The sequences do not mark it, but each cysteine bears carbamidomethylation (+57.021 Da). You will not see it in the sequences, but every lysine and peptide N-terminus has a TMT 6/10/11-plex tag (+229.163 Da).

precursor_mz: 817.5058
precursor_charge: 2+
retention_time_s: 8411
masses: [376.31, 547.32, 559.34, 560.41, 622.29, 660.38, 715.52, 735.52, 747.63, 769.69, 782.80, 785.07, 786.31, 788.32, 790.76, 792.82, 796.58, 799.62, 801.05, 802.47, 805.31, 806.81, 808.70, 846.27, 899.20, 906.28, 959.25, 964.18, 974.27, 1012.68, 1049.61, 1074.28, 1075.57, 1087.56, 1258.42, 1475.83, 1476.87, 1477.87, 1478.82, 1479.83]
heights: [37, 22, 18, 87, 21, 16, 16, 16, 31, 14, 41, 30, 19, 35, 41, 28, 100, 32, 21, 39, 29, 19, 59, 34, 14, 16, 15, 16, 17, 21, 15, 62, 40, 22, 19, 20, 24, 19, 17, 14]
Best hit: NQINSLLFVK
Match confidence: 99%
Other possibilities: nothing close
Molecular formula: C70[13C]8H130N16[15N]2O19
Precursor mass error: +0.1 ppm
Cleavages seen: 4 of 9
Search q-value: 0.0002
Protein match: Sorting nexin-13 (SNX13, Q9Y5W8)
Measured neutral mass: 1632.997 Da
Residues the ladder does not order: N1-I3, N4-L6, F8-V9
Fragment assignments:
376.31 → y1
622.29 → y3
735.52 → y4
1049.61 → y7
899.20 → b6
1012.68 → b7
1258.42 → b9
808.70 → precursor-H2O²⁺

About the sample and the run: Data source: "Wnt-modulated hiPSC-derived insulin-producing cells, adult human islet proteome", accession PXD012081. Species: Homo sapiens. Experimental condition: run type: fraction series; material: hiPSC-derived pancreatic endocrine cells and adult pancreatic islets (mixed in TMT pool); extract: basic pH reversed-phase peptide fraction. Protein digestion was performed with trypsin. Spectra were recorded on Orbitrap Fusion using CID fragmentation. Low-resolution MS/MS; allow 0.5 m/z on fragment masses.